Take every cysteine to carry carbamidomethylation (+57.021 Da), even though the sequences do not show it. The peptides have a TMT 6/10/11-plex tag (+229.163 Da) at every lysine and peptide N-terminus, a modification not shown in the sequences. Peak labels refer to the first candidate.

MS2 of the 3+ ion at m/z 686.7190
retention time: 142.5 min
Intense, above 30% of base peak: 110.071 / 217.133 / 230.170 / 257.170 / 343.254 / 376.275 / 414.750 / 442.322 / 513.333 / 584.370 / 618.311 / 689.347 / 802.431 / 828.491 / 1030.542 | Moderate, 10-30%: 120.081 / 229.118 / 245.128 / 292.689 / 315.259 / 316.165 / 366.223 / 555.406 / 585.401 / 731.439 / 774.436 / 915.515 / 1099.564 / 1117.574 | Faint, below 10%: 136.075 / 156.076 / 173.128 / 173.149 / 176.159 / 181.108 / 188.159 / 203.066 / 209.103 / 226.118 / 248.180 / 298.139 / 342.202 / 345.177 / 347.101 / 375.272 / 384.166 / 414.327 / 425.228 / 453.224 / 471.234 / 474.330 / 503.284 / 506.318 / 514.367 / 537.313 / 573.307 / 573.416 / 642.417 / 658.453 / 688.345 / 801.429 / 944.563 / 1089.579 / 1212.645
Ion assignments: 376.28 -> y(1) +K, 513.33 -> y(2) +H, 257.17 -> y(2)^2, 584.37 -> y(3) +A, 292.69 -> y(3)^2, 731.44 -> y(4) +F, 366.22 -> y(4)^2, 828.49 -> y(5) +P, 414.75 -> y(5)^2, 343.25 -> b(1) +L, 503.28 -> b(2) +C, 618.31 -> b(3) +D, 689.35 -> b(4) +A, 802.43 -> b(5) +L, 915.52 -> b(6) +I, 1030.54 -> b(7) +D, 1117.57 -> b(8) +S, 1099.56 -> b(8)-H2O, 1212.65 -> b(9)-H2O, 315.26 -> a(1), 774.44 -> a(5), 1089.58 -> a(8), 181.11 -> int AH-CO, 203.07 -> int DS, 209.10 -> int AH, 217.13 -> int PF-CO, 229.12 -> int ID, 245.13 -> int PF, 316.17 -> int PFA, 342.20 -> int LID, 347.10 -> int CDA, 453.22 -> int PFAH, 110.07 -> imm. H, 120.08 -> imm. F, 230.17 -> whole tag
Top candidate: LCDALIDSIPFAHK
Reliability: 0.99
PTMs: only the fixed ones
Theoretical neutral mass: 2057.1385 Da
Species: Mus musculus
Neutral mass: 2057.135 Da
Residues the ladder does not order: none

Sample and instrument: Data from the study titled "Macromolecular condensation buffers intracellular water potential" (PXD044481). Species of origin: Mus musculus. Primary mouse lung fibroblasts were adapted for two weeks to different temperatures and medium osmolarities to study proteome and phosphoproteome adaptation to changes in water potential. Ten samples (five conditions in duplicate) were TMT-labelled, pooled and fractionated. Experimental condition: material: primary lung fibroblasts; tmt channels: control, hypoosmotic, hyperosmotic, low temperature, high temperature (duplicates) mixed in one run. The peptides result from digestion with trypsin. MS2 spectra: HCD, acquired on Q Exactive.